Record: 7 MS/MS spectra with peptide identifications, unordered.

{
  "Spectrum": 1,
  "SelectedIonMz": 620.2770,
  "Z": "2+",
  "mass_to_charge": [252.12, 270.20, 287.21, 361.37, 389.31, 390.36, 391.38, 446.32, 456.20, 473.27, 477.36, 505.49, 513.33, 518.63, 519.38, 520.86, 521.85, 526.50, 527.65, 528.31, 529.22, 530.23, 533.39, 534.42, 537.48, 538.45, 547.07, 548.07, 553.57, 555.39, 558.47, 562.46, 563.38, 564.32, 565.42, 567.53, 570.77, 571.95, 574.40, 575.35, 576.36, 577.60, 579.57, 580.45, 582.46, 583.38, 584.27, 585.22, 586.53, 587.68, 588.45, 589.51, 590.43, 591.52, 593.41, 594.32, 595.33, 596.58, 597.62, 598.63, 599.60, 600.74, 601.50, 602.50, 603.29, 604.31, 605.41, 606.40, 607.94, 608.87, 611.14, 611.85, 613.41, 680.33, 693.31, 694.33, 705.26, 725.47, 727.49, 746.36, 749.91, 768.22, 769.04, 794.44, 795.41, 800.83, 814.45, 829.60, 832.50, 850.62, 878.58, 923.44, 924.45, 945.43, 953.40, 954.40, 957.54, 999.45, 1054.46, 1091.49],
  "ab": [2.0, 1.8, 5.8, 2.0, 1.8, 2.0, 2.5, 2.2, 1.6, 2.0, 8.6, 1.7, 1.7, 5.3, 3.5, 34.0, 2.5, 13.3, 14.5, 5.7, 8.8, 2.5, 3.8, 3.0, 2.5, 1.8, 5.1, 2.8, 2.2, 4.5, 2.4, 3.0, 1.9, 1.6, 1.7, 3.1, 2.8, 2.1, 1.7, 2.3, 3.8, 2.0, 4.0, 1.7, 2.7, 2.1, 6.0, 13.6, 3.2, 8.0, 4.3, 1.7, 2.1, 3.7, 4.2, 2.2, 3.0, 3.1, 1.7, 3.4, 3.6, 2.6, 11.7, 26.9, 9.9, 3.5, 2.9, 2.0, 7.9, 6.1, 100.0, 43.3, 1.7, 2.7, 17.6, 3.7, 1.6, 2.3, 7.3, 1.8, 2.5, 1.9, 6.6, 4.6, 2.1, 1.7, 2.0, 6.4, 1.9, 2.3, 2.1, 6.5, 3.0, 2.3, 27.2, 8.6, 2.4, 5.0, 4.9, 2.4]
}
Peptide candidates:
  GQTPYPGMM(+15.99)NK, probability 85%
  GQTPYPGM(+15.99)MNK, probability 5%
Neutral mass: 1238.539 Da
Peaks accounted for for the first candidate:
b3: 287.21
y8(2+): 477.36
y9(2+): 527.65
b5-18: 529.22
precursor-18(2+): 611.14
y6: 693.31
y6 M+1: 694.33
b8-18: 814.45
y8: 953.40
y8 M+1: 954.40
y9: 1054.46

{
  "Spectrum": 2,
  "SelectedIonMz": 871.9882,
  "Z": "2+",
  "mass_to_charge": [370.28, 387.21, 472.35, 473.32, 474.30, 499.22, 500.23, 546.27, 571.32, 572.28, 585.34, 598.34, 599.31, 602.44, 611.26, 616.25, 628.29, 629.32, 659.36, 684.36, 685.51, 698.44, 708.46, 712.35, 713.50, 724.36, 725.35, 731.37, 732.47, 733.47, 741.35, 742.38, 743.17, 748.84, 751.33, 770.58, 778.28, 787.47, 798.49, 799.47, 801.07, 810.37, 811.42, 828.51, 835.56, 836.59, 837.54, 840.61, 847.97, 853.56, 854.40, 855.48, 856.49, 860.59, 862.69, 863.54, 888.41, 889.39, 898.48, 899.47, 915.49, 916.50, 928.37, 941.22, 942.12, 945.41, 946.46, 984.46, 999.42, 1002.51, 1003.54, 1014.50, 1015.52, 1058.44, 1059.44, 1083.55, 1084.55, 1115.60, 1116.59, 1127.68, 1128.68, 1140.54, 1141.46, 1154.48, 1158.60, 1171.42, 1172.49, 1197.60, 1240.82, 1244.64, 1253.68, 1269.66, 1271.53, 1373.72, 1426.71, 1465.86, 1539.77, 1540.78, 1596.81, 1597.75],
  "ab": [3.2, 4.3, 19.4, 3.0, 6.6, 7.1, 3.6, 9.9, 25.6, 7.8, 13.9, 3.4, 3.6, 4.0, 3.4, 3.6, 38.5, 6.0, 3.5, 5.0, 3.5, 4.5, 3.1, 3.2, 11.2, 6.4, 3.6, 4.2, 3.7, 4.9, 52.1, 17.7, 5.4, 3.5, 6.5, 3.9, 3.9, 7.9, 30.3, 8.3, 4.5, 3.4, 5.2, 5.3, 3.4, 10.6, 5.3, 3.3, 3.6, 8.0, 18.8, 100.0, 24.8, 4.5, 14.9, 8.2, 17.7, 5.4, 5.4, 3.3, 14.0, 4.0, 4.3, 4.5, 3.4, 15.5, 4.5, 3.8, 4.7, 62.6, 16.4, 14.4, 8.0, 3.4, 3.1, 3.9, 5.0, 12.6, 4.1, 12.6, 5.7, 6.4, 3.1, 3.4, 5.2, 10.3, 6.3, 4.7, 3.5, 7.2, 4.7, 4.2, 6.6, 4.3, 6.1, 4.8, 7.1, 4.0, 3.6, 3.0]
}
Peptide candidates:
  TESANLLVQQLTQLGK, probability 90%
Neutral mass: 1741.962 Da
Peaks accounted for:
y5: 546.27
b6-18: 598.34
b6-17: 599.31
b6: 616.25
y6: 659.36
b7-17: 712.35
y13(2+): 713.50
y7: 787.47
b8-18: 810.37
b8-17: 811.42
b8: 828.51
y8-17: 898.48
y8-17 M+1: 899.47
y8: 915.49
y8 M+1: 916.50
y9: 1014.50
y9 M+1: 1015.52
b10: 1084.55
y10: 1127.68
y10 M+1: 1128.68
b11: 1197.60
y11: 1240.82
b13: 1426.71
b14: 1539.77
b14 M+1: 1540.78
b15: 1596.81
b15 M+1: 1597.75

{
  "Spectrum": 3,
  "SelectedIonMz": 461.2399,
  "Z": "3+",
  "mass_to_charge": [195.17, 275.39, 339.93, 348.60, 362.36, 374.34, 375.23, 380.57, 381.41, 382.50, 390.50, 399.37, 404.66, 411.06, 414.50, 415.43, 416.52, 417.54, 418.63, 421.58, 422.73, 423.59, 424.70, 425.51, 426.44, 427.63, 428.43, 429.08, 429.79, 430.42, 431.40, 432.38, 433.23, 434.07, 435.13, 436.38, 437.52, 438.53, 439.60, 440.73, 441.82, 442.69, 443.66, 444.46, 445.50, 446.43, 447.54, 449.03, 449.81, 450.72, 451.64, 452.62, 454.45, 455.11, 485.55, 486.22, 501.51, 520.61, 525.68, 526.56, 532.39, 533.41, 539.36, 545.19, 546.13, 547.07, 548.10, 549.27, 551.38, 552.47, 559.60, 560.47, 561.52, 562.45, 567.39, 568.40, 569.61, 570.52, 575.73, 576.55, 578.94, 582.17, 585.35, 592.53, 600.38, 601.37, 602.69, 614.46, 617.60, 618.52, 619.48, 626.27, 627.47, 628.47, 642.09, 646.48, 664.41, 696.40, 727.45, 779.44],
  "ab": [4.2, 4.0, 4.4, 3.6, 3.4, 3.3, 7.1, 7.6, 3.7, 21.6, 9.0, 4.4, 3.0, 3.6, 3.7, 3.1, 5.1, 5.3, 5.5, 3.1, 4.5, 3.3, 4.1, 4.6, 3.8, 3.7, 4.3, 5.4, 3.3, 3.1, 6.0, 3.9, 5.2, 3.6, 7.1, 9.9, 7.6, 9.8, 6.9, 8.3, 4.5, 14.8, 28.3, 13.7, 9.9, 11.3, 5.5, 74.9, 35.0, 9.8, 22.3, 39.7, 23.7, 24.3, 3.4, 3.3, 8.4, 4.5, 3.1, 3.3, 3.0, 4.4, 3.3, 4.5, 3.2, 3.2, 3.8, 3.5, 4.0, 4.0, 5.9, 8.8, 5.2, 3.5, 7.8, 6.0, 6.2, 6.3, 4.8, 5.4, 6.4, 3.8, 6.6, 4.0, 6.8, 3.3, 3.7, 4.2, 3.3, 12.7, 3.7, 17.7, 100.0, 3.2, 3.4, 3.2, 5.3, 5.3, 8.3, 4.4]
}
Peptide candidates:
  KPVEMTEEYKK, probability 99%
Neutral mass: 1380.698 Da
Peaks accounted for:
y2: 275.39
y6-18(2+): 390.50
b4-18: 436.38
y3: 438.53
b4: 454.45
b5: 585.35
b10(2+) or y10-18(2+): 618.52
y10(2+): 627.47
y5: 696.40

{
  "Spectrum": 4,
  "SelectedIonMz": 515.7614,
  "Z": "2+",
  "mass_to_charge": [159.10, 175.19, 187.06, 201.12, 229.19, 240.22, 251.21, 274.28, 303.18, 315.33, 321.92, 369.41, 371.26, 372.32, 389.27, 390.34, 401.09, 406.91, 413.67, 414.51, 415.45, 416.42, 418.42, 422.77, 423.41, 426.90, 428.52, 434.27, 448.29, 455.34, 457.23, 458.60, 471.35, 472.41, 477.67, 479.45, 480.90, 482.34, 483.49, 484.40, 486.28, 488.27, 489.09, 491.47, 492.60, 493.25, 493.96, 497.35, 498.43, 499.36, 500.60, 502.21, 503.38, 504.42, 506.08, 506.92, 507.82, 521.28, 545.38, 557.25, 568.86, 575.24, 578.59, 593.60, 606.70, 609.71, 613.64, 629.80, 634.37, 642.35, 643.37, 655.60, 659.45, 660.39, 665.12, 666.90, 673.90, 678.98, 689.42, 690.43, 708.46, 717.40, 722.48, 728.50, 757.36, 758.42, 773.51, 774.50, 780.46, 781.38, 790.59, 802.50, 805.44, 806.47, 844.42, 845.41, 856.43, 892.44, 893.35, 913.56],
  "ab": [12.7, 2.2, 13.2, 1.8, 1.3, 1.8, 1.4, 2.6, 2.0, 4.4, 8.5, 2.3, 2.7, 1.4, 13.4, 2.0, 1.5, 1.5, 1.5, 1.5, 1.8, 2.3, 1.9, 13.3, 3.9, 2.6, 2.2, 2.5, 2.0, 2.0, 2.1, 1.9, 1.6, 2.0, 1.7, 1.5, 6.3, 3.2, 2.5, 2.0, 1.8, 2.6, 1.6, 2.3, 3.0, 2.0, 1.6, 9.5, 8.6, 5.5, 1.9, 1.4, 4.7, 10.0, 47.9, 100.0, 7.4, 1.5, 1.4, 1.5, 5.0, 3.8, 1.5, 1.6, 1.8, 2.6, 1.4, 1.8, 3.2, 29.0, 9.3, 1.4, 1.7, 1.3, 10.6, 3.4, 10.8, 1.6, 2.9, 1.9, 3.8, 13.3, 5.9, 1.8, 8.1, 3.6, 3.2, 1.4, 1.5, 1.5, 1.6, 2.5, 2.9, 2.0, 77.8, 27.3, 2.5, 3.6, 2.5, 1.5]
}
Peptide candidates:
  SVSDPELQR, probability 99%
Neutral mass: 1029.508 Da
Peaks accounted for:
a2: 159.10
y1: 175.19
b2: 187.06
b3: 274.28
y2: 303.18
y5(2+): 321.92
b4: 389.27
b4 M+1: 390.34
y7(2+): 422.77
precursor-18(2+): 506.92
y5: 642.35
y5 M+1: 643.37
y6: 757.36
y6 M+1: 758.42
y7: 844.42
y7 M+1: 845.41
b8: 856.43

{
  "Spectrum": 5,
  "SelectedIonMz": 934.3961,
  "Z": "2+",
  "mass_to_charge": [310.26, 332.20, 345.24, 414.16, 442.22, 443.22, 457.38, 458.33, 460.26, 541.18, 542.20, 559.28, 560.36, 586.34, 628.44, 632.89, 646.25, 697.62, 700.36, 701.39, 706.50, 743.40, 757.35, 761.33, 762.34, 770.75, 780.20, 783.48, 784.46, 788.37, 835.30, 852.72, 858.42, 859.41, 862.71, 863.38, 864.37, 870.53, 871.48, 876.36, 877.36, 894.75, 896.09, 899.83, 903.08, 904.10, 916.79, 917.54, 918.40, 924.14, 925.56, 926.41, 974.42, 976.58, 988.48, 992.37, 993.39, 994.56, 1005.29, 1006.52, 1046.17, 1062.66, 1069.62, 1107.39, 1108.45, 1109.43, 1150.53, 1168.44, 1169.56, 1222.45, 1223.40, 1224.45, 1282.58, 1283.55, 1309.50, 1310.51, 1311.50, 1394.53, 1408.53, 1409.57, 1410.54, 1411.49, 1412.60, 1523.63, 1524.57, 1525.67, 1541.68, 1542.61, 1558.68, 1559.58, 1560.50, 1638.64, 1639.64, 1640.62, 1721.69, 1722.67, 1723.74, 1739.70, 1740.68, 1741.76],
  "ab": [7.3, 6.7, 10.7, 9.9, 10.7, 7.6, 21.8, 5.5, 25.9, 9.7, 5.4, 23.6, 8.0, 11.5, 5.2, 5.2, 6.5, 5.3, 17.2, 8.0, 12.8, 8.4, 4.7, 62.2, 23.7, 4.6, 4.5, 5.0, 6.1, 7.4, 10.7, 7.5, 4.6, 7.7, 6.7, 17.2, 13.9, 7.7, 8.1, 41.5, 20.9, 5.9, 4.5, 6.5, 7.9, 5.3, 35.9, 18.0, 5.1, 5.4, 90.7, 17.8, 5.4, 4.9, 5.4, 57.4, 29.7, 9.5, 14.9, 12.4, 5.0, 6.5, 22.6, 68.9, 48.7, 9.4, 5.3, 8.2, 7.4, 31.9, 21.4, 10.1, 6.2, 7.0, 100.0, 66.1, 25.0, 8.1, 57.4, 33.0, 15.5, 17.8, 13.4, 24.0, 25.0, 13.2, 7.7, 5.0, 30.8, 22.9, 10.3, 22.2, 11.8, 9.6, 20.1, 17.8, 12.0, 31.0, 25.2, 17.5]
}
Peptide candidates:
  KTDDVSDDEYNEFYK, probability 99%
Neutral mass: 1866.778 Da
Peaks accounted for:
y2: 310.26
b3: 345.24
b4-18: 442.22
y3: 457.38
y3 M+1: 458.33
b4: 460.26
b5-18: 541.18
b5: 559.28
b5 M+1: 560.36
y4: 586.34
b6-18: 628.44
y5: 700.36
y5 M+1: 701.39
b12(2+): 706.50
b7-18: 743.40
b7: 761.33
b8-18: 858.42
b8-17: 859.41
y6: 863.38
y14(2+): 870.53
b8: 876.36
b8 M+1: 877.36
precursor-18(2+): 925.56
y7-18: 974.42
b9-17: 988.48
y7: 992.37
y7 M+1: 993.39
b9: 1005.29
y8: 1107.39
y8 M+1: 1108.45
b10-18: 1150.53
b10: 1168.44
b10 M+1: 1169.56
y9: 1222.45
y9 M+1: 1223.40
b11: 1282.58
y10: 1309.50
y10 M+1: 1310.51
b12-17: 1394.53
y11: 1408.53
y11 M+1: 1409.57
b12: 1411.49
b12 M+1: 1412.60
y12: 1523.63
y12 M+1: 1524.57
b13-17: 1541.68
b13-17 M+1: 1542.61
b13: 1558.68
b13 M+1: 1559.58
y13: 1638.64
y13 M+1: 1639.64
b14: 1721.69
y14: 1739.70
y14 M+1: 1740.68

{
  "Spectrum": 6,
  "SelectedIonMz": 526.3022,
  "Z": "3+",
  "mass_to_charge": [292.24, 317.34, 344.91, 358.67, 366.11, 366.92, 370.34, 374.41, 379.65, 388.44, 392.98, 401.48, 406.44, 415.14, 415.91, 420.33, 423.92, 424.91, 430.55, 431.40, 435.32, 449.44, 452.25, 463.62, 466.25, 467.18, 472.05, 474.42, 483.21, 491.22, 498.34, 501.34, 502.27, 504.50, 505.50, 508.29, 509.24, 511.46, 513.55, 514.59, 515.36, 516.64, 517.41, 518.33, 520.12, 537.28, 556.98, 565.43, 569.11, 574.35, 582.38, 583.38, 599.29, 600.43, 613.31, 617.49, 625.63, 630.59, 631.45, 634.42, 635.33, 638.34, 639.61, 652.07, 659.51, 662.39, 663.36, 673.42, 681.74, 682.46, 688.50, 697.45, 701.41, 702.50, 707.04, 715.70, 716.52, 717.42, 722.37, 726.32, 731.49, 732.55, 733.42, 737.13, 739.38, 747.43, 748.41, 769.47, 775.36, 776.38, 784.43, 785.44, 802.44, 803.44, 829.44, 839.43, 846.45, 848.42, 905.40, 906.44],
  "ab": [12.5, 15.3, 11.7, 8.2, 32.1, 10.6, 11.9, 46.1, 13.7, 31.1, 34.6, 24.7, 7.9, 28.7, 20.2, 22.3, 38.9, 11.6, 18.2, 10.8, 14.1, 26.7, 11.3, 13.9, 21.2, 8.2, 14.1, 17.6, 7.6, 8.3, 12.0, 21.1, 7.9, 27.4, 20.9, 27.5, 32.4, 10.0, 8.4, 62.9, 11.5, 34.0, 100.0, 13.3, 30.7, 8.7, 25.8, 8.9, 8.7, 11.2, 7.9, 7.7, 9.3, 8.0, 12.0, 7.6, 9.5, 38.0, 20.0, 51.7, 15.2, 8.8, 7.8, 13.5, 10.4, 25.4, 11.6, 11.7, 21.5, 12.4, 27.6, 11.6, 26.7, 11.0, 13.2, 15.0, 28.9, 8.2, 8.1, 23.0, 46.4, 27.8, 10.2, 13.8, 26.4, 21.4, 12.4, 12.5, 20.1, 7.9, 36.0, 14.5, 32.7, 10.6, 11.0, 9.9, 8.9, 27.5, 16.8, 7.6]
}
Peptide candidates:
  YKIQEIATEALGLK, probability 99%
Neutral mass: 1575.885 Da
Peaks accounted for:
b2: 292.24
y3: 317.34
y7(2+): 366.11
b6(2+): 388.44
b7(2+): 423.92
b8(2+): 474.42
y5: 501.34
y5 M+1: 502.27
b10(2+): 574.35
y6: 630.59
y6 M+1: 631.45
b12(2+): 659.51
b5: 662.39
b5 M+1: 663.36
y7: 731.49
y7 M+1: 732.55
b6: 775.36
b6 M+1: 776.38
y8: 802.44
y8 M+1: 803.44
b7: 846.45

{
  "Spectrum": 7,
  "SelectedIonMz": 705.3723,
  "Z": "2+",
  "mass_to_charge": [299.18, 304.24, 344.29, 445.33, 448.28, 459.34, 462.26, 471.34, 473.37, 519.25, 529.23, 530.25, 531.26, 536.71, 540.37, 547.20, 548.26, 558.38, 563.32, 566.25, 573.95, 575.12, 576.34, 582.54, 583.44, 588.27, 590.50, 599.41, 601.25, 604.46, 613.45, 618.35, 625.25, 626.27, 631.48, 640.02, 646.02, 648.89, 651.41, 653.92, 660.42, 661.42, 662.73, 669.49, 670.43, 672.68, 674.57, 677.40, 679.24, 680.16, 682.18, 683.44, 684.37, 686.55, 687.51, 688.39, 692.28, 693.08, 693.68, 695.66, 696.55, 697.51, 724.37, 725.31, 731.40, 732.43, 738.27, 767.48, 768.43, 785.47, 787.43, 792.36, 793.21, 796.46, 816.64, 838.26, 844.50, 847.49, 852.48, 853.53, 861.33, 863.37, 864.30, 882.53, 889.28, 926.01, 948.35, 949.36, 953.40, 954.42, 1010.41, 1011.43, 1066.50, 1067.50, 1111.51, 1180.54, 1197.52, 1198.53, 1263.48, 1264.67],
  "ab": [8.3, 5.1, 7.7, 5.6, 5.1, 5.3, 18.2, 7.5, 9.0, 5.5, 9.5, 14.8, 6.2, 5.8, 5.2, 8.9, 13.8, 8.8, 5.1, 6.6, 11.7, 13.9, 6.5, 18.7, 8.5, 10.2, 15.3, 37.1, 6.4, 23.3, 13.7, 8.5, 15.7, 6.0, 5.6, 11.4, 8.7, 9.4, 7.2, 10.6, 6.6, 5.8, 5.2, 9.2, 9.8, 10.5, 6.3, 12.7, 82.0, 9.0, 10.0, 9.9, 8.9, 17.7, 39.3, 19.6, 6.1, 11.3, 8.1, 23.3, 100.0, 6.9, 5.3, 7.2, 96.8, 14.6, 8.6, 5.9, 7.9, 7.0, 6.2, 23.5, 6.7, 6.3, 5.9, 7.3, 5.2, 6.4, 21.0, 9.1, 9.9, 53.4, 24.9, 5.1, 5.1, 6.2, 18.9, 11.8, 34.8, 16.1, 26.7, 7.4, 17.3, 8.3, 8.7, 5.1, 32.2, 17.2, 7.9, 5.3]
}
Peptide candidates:
  IVMLTNLYEGEK, probability 99%
Neutral mass: 1408.730 Da
Peaks accounted for:
b3: 344.29
y4: 462.26
a5: 530.25
b5-18: 540.37
b5: 558.38
y10(2+): 599.41
y5: 625.25
y5 M+1: 626.27
y11(2+): 648.89
precursor-18(2+): 696.55
y6: 738.27
b7-18: 767.48
b7-17: 768.43
b7: 785.47
y7: 852.48
y7 M+1: 853.53
b8: 948.35
b8 M+1: 949.36
y8: 953.40
y8 M+1: 954.42
y9: 1066.50
y9 M+1: 1067.50
y10-17: 1180.54
y10: 1197.52
y10 M+1: 1198.53
b11: 1263.48
b11 M+1: 1264.67

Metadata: Species of origin: Magallana gigas. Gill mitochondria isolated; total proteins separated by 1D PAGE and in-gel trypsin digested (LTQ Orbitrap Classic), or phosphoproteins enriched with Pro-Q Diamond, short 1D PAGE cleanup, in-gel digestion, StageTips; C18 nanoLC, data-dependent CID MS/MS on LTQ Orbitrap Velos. Sample details: material: gill mitochondria; extract: phosphoprotein-enriched mitochondrial proteins. The proteins were cleaved with trypsin. The fragment scans are low resolution (about ±0.5 m/z).